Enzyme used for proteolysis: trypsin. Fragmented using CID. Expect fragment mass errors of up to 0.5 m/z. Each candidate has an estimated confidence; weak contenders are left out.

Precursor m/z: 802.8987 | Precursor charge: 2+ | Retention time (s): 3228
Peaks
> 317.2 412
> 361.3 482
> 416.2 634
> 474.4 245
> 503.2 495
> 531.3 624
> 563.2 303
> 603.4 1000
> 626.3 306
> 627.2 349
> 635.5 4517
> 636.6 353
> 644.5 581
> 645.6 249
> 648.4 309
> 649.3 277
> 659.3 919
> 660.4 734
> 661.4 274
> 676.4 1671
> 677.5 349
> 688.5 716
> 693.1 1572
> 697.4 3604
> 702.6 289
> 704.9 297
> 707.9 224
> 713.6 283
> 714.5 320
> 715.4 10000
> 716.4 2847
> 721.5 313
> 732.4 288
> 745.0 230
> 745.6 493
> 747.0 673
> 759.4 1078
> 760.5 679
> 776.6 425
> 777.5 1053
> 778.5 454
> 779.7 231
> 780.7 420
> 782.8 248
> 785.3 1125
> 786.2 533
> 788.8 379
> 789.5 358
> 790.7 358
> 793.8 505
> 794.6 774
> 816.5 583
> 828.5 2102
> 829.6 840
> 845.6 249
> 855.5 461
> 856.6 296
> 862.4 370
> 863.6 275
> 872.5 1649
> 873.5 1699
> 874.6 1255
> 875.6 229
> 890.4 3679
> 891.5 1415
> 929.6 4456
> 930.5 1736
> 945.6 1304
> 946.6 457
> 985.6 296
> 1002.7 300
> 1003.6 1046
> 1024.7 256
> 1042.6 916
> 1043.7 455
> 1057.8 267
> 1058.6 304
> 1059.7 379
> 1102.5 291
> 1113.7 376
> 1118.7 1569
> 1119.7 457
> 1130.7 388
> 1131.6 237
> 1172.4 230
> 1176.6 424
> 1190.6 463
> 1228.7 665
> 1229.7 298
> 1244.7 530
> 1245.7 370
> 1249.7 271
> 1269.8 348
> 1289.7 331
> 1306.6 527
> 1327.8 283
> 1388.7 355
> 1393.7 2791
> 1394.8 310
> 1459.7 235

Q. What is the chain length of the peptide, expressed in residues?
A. Residue count: 15.

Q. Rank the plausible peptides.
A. YNVDAITLPDSPSGR
Conf.: 0.99

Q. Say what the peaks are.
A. 416.2 = y4; 503.2 = y5; 648.4 = a6; 659.3 = b6-NH3; 676.4 = b6; 677.5 = b6 13C; 697.4 = y7-H2O; 715.4 = y7; 716.4 = y7 13C; 759.4 = b7-H2O; 777.5 = b7; 778.5 = b7 13C; 828.5 = y8; 829.6 = y8 13C; 872.5 = b8-H2O; 873.5 = b8-NH3; 890.4 = b8; 891.5 = b8 13C; 929.6 = y9; 930.5 = y9 13C; 1042.6 = y10; 1043.7 = y10 13C; 1113.7 = y11; 1228.7 = y12; 1229.7 = y12 13C; 1269.8 = b12-NH3; 1327.8 = y13

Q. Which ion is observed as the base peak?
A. At m/z 715.4: y7, corresponding to the last 7 residues (PDSPSGR), charge 1+.